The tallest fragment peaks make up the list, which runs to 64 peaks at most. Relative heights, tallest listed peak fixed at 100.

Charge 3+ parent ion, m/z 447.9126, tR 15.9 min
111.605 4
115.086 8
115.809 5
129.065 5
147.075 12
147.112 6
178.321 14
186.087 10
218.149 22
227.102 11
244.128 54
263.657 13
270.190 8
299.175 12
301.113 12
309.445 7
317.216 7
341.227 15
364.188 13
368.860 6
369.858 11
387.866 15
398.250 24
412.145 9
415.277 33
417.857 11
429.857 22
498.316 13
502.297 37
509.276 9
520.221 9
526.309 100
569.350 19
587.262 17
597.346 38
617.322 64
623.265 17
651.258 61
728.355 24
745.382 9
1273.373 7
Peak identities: {"129.065": "internal AG", "147.112": "y1", "186.087": "internal GQ", "218.149": "y2", "263.657": "b5^2+", "270.190": "b2", "299.175": "b6^2+", "301.113": "internal QDG", "317.216": "y3", "341.227": "b3", "364.188": "y8-H2O^2+", "398.250": "b4", "502.297": "y6", "509.276": "b5-NH3", "526.309": "b5", "569.350": "a6", "597.346": "b6", "617.322": "y7", "728.355": "y8-NH3", "745.382": "y8"}
Peptide: RLAGQAQDGGAVAK 0.99
Formula: C55H96N20O19
Theoretical neutral mass: 1340.7161 Da
Error: -0.1 ppm
Neutral mass: 1340.716 Da

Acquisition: The study's record names Yarrowia lipolytica and Rhodotorula toruloides. Digestion: trypsin. Fragmentation = HCD.